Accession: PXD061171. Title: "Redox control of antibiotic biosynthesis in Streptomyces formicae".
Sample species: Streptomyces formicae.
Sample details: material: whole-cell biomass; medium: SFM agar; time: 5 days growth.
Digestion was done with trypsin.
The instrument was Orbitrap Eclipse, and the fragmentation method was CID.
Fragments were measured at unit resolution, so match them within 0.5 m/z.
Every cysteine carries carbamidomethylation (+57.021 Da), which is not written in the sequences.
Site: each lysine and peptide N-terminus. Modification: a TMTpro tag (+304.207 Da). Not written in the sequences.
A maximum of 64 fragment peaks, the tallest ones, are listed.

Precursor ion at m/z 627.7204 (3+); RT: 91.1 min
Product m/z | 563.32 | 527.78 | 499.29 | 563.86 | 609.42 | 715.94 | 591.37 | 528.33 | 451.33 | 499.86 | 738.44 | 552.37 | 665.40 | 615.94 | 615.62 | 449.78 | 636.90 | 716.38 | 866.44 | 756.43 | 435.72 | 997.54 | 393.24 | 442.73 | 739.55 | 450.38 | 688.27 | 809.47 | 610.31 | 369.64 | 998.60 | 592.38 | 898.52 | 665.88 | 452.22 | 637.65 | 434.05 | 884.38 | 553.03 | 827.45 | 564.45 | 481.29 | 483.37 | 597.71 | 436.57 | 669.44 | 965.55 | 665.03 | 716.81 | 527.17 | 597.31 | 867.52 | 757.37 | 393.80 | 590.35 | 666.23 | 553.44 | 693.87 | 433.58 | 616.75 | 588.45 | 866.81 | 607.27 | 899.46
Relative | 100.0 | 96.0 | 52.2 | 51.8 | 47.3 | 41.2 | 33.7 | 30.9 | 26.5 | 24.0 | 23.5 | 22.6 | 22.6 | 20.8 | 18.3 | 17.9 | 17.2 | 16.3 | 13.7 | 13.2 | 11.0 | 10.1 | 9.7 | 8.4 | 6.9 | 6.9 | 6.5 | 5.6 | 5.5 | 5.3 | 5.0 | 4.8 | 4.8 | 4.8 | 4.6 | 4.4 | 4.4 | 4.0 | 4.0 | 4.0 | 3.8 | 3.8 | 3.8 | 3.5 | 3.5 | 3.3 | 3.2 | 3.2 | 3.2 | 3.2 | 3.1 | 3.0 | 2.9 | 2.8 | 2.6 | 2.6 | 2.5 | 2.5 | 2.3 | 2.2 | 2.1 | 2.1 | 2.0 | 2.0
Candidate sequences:
* GVINPLVGAFGTK, very strong, 99%
Calculated monoisotopic mass: 1880.1381 Da; Precursor error: +0.7 ppm; Matched intensity: 66%; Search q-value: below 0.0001; Stretches of unproven order: G1-P5
Assignments:
451.33 → y1+
552.37 → y2+
609.42 → y3+
756.43 → y4+
827.45 → y5+
442.73 → y6++
393.24 → b5++
898.52 → b6+
449.78 → b6++
997.54 → b7+
499.29 → b7++
527.78 → b8++
563.32 → b9++
636.90 → b10++
665.40 → b11++
715.94 → b12++
591.37 → y3-H2O+
738.44 → y4-H2O+
809.47 → y5-H2O+
452.22 → y1+ iso1
610.31 → y3+ iso1
739.55 → y4-H2O+ iso1
757.37 → y4+ iso1
899.46 → b6+ iso1
998.60 → b7+ iso1